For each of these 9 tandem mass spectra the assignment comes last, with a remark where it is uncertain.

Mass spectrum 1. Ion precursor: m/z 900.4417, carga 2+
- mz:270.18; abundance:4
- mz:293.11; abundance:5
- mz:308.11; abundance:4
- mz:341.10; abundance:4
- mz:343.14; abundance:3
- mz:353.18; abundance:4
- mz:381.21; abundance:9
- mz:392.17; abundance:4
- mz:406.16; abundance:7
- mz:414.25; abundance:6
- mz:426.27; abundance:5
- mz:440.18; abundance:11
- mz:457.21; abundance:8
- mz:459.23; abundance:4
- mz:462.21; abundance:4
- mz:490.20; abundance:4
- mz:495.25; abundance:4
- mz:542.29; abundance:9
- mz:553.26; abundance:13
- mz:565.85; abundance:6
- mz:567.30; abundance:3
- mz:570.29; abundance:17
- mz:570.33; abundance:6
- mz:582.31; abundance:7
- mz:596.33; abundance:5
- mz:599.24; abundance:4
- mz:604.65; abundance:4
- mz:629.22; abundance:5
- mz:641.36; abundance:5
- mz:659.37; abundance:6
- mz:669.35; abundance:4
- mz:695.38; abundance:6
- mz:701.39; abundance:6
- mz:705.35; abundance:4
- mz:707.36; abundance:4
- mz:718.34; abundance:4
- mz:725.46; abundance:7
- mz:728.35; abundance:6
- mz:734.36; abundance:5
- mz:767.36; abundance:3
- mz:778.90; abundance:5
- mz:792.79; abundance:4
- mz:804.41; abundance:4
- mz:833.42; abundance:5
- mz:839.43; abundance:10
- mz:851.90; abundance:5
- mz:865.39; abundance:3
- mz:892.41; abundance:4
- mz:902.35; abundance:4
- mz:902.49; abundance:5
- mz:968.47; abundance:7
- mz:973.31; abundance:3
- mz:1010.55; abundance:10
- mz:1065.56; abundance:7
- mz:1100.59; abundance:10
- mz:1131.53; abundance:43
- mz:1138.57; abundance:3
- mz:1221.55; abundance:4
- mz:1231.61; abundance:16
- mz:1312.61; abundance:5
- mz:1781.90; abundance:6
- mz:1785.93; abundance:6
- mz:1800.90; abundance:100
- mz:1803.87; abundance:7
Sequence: VN(+0.98)QNLVYESGSLNFSK (tentative) or VNQN(+0.98)LVYESGSLNFSK (doubtful) or VNQ(+0.98)NLVYESGSLNFSK (doubtful)
The peaks do not settle the modification site.
Fragment annotation for the leading candidate: 381.21 y3 +FSK | 495.25 y4 +N | 695.38 y6 +SL | 839.43 y8 +SG | 968.47 y9 +E | 1131.53 y10 +Y | 457.21 b4 | 570.29 b5 +L | 669.35 b6 +V | 440.18 b4-17 | 553.26 b5-17 | 542.29 a5 | 641.36 a6

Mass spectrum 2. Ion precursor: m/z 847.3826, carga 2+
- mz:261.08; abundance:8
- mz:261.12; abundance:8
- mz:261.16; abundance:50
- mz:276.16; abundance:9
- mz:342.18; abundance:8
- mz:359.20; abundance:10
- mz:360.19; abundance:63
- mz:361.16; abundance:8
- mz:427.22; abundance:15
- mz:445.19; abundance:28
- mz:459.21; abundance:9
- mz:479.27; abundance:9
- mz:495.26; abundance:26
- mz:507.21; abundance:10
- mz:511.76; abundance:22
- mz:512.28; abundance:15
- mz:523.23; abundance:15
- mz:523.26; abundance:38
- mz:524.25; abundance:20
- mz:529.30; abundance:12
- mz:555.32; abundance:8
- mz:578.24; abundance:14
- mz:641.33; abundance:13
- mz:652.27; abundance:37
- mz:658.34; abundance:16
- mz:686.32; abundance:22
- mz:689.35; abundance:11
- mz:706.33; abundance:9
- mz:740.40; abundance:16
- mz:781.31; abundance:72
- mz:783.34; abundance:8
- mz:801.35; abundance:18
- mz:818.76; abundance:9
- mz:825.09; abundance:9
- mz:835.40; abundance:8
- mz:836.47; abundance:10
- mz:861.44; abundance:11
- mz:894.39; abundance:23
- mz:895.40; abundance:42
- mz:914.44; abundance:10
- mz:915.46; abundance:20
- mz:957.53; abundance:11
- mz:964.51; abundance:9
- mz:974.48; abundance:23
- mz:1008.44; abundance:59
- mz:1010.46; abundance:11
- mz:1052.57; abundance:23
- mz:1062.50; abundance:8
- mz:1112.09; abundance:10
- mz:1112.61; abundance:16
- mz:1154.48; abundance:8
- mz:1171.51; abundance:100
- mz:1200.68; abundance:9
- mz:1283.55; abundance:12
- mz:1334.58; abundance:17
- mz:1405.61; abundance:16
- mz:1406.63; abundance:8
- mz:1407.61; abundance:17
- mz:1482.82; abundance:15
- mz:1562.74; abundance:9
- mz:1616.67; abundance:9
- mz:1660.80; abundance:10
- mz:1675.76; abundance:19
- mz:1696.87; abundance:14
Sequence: (+26.02)-VYAYYNLEESC(+57.02)TR (fairly confident)
Fragment annotation: 276.16 y2 +TR | 523.23 y4 +SC(+57.02) | 652.27 y5 +E | 781.31 y6 +E | 894.39 y7 +L | 1008.44 y8 +N | 1334.58 y10 +YY | 1405.61 y11 +A | 360.19 b3 +(+26.02)-VYA | 523.26 b4 +Y | 686.32 b5 +Y | 1171.51 b9 | 1154.48 y9-17 | 342.18 b3-18 | 783.34 b6-17 | 261.16 a2 | 459.21 internal LEES

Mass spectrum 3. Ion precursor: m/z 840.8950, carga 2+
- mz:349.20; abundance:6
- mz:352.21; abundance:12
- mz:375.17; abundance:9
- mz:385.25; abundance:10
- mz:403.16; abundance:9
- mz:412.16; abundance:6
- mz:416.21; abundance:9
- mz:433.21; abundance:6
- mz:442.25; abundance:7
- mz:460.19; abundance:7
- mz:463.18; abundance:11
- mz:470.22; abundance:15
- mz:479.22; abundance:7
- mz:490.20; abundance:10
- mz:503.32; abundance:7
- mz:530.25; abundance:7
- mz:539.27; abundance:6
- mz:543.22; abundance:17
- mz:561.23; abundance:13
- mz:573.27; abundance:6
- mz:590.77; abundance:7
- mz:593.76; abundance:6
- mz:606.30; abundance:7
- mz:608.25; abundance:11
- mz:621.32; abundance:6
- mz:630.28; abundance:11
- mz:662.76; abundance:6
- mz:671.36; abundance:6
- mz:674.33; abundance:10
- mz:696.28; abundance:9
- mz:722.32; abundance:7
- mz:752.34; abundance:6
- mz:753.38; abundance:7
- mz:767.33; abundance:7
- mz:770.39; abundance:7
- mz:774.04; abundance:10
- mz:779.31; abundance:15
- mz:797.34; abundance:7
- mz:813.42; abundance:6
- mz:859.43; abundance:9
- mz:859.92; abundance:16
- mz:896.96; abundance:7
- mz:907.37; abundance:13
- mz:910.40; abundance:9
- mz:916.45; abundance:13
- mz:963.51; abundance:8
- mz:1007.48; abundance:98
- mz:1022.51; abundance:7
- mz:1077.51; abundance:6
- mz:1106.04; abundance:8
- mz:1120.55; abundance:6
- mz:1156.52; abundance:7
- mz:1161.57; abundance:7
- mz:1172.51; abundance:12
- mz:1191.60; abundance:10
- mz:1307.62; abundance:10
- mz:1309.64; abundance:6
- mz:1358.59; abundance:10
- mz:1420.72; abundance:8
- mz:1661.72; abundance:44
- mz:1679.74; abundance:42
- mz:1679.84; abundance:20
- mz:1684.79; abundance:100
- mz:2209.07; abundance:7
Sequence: TC(+57.02)IDALPLTMN(+0.98)SSEK (leaning)
Fragment annotation: 696.28 y6 | 797.34 y7 +T | 1007.48 y9 +PL | 1120.55 y10 +L | 1191.60 y11 +A | 375.17 b3 +TC(+57.02)I | 490.20 b4 +D | 561.23 b5 +A | 674.33 b6 +L | 779.31 y7-18 | 543.22 b5-18 | 460.19 internal C(+57.02)IDA

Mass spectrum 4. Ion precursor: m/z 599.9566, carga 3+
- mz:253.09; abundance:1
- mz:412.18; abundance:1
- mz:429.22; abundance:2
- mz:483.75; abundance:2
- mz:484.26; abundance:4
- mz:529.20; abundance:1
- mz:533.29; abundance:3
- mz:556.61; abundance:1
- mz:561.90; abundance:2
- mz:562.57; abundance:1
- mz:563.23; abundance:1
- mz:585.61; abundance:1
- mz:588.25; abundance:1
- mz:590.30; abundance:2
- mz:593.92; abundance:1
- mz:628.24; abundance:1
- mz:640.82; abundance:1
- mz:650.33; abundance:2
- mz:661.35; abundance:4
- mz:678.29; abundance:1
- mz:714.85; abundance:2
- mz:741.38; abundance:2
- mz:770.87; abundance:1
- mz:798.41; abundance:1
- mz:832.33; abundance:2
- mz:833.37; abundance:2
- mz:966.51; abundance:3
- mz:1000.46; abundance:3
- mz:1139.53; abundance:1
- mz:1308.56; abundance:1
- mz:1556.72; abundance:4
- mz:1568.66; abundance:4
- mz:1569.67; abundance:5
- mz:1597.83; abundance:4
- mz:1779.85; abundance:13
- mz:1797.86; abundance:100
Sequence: (+26.02)-SKEESSGTPAHQMNLR (doubtful)
Fragment annotation: 533.29 y4 | 661.35 y5 +Q | 798.41 y6 +H | 966.51 y8 +PA | 483.75 y8^2 | 1556.72 y14 | 1000.46 b10 | 640.82 y12-18^2 | 1797.86 precursor

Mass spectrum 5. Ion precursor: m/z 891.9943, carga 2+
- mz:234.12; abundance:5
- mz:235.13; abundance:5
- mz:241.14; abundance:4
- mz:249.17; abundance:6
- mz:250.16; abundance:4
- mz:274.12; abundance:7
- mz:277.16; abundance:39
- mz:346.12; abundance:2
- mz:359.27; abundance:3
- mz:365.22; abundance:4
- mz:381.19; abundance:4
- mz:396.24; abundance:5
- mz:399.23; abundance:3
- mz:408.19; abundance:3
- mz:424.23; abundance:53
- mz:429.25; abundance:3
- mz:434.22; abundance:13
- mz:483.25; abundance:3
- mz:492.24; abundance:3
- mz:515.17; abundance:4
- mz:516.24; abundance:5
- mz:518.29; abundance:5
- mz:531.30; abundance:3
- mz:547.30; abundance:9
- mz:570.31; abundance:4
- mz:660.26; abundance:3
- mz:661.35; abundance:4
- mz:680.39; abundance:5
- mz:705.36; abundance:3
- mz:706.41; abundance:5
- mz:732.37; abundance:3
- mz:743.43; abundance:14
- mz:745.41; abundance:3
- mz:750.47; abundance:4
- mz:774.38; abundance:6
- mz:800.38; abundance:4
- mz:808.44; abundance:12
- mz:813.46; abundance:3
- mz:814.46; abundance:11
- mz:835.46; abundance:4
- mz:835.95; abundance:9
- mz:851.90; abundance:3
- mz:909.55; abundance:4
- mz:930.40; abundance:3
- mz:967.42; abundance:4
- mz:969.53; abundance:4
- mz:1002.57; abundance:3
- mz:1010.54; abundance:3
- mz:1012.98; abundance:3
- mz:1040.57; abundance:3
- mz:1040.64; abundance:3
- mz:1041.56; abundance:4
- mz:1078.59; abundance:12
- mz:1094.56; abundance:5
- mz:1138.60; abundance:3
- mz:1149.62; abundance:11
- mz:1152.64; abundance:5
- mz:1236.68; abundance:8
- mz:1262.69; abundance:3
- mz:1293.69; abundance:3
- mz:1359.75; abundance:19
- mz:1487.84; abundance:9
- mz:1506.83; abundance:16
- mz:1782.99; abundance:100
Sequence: (+26.02)-IHFPLATYAPVISAEK (leaning)
Fragment annotation: 434.22 y4 | 547.30 y5 +I | 743.43 y7 +PV | 814.46 y8 +A | 1078.59 y10 +TY | 1149.62 y11 +A | 1262.69 y12 +L | 1359.75 y13 +P | 680.39 y13^2 | 1506.83 y14 +F | 277.16 b2 +(+26.02)-IH | 424.23 b3 +F | 969.53 b8 | 1040.57 b9 +A | 1236.68 b11 +PV | 399.23 y8-17^2 | 745.41 b14-18^2 | 249.17 a2 | 396.24 a3

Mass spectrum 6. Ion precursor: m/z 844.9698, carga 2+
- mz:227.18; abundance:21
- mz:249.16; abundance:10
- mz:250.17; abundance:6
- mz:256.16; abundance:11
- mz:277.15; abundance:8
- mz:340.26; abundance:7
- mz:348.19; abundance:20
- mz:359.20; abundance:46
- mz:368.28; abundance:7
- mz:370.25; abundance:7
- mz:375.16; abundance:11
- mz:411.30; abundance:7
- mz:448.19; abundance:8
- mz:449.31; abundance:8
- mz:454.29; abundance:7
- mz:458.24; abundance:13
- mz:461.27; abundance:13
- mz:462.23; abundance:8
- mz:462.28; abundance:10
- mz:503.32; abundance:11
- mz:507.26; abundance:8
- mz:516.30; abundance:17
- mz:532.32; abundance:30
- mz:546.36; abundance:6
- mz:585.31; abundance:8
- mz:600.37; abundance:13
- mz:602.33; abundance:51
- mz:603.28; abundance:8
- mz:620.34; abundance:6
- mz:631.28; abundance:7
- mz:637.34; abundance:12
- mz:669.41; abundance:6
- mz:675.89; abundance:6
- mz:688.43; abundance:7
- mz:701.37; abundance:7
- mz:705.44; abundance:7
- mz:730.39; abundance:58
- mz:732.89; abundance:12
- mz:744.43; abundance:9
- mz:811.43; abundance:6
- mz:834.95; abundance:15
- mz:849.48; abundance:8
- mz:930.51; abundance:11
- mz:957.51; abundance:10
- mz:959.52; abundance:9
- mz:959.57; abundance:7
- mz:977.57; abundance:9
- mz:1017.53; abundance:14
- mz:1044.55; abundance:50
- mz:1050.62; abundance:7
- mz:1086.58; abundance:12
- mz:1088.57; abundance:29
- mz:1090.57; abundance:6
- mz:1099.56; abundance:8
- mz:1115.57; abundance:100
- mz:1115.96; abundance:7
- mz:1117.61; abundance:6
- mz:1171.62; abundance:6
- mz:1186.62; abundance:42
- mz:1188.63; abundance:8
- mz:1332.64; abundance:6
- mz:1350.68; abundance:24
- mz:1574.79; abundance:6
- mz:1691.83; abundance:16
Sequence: no reliable match

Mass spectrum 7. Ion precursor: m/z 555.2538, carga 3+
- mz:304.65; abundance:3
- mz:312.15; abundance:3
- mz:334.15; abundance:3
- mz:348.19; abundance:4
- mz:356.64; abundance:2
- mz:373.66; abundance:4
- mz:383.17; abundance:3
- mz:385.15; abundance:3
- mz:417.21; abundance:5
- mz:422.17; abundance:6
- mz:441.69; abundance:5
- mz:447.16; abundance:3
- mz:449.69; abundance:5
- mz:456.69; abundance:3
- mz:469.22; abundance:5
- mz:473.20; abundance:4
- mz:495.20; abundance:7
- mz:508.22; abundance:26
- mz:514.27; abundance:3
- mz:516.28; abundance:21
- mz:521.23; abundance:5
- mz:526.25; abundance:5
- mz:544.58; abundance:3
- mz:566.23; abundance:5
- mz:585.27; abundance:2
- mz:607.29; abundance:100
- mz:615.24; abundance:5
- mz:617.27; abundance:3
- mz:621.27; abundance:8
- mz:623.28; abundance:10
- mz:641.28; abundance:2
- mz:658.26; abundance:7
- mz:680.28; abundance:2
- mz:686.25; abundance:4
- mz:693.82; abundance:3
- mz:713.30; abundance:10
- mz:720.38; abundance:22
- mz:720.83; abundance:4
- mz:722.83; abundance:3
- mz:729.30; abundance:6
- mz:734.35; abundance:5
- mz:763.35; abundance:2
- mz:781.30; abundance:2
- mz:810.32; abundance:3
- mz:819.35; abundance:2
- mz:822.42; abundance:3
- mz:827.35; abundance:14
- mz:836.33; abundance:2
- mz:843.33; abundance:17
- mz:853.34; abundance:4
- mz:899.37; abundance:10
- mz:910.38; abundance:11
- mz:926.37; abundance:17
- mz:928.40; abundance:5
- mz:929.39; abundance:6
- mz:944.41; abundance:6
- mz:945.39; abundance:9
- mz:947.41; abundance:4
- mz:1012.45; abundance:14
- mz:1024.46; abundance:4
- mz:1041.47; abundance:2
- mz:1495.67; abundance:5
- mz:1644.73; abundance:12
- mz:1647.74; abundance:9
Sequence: FNAH(+15.99)GDANTIVC(+57.02)NSK (leaning)
Fragment annotation: 348.19 y3 +NSK | 508.22 y4 +C(+57.02) | 607.29 y5 +V | 720.38 y6 +I | 658.26 b6 | 729.30 b7 +A | 843.33 b8 +N | 422.17 b8^2 | 356.64 b7-17^2 | 926.37 b9-18

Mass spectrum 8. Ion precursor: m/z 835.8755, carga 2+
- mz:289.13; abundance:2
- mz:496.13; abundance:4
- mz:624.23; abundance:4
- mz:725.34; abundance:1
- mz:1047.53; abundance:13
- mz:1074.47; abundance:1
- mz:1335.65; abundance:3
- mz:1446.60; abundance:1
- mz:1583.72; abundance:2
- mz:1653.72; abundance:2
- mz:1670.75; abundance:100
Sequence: C(+119.00)IC(+57.02)KPGFQLASDGR (tentative)
Fragment annotation: 1047.53 y10 | 1335.65 y12 +C(+57.02)K | 496.13 b3 +C(+119.00)IC(+57.02) | 624.23 b4 +K | 1670.75 precursor

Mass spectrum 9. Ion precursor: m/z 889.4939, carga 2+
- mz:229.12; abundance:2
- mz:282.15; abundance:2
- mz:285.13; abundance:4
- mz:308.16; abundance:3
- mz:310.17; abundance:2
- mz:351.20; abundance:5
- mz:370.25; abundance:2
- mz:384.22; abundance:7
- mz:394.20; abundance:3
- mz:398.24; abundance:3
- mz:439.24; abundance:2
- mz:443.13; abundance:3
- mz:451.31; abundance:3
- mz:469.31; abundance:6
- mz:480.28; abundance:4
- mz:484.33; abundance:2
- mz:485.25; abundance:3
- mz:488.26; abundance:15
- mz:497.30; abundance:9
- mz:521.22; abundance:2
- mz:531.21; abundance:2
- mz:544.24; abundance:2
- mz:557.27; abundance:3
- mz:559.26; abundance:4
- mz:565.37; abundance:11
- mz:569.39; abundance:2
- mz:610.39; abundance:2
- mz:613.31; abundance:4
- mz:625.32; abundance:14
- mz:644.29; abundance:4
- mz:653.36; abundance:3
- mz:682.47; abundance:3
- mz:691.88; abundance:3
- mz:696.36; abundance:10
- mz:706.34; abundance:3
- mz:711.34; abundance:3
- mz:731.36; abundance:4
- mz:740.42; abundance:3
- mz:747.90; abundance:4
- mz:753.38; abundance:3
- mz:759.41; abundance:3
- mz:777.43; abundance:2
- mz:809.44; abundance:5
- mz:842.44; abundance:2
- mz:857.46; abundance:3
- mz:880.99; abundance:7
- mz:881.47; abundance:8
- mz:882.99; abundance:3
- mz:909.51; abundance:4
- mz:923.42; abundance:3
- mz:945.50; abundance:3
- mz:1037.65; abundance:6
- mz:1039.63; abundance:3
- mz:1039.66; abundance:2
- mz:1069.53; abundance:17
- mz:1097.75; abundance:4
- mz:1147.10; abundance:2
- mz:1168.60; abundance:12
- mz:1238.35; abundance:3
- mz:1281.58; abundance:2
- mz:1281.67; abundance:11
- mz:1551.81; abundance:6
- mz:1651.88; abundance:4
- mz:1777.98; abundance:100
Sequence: no reliable match

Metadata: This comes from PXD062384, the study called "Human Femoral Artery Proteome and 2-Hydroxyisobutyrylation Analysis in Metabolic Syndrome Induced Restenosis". Sampled organism(s): Homo sapiens. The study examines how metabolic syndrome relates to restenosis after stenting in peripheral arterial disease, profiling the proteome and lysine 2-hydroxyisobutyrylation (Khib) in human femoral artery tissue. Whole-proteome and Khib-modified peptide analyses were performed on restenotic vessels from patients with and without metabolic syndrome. Digestion enzyme: trypsin. The peptides were measured on timsTOF Pro. Charge deconvolution was applied to those fragments whose charge was readable.